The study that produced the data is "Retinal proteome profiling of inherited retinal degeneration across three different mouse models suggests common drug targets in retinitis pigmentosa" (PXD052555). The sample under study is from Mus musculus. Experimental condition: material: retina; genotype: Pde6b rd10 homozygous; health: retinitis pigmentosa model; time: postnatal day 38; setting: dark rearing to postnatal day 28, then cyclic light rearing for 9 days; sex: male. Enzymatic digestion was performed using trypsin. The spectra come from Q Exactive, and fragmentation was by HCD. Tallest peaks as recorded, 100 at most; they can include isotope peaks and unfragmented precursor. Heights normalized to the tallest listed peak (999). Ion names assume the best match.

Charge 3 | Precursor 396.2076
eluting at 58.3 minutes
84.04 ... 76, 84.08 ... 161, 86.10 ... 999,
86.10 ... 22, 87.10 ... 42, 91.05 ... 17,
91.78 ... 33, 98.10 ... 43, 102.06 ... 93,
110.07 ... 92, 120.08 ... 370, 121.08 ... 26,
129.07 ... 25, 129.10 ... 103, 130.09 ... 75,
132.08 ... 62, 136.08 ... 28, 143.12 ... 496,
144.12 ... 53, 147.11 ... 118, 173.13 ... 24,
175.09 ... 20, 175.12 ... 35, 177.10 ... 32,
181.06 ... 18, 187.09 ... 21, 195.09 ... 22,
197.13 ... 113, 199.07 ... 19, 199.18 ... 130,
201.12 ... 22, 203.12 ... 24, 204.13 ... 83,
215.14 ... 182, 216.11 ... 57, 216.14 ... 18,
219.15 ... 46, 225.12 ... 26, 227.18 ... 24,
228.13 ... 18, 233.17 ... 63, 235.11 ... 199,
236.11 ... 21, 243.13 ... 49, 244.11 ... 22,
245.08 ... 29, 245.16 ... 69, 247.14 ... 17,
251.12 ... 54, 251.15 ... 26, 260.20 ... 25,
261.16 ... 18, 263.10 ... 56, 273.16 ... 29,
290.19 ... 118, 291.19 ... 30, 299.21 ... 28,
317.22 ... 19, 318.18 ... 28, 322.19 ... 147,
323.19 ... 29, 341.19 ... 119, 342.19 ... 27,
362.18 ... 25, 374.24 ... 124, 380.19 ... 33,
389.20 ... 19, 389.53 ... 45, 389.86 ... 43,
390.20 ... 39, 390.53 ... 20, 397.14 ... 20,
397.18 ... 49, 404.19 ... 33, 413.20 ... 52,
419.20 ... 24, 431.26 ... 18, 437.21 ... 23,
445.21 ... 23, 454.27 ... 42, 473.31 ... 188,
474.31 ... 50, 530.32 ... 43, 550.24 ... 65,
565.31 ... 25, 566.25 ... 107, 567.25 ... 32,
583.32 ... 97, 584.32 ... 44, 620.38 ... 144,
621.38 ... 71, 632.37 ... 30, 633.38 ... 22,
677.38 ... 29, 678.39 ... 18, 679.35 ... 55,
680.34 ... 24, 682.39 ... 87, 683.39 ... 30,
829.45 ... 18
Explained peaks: y1 +K at 147.11, y2 +G at 204.13, y3 +H at 341.19, y4 +I at 454.27, y5 +E at 583.32, y6 +V at 682.39, y7 +F at 829.45, b2 +LE at 243.13, y1-H2O at 129.10, y1-NH3 at 130.09, y5-H2O at 565.31, b2-H2O at 225.12, a2 at 215.14, EIH-H2O internal at 362.18, EIH internal at 380.19, EIHG internal at 437.21, Imm-E-H2O at 84.04, Imm-K-NH3 at 84.08, Imm-L/I at 86.10, Imm-E at 102.06, Imm-H at 110.07, Imm-F at 120.08, Imm-L/I 13C at 87.10, Imm-F 13C at 121.08, a2 13C at 216.14, y3 13C at 342.19, y5 13C at 584.32, y6 13C at 683.39
Rank 1: LEDFVEIHGK, 0.99
Elemental formula: C54H83N13O17 | Matched intensity: 45% | Cleavage: one end was not made by the enzyme | Stretches of unproven order: L1-E2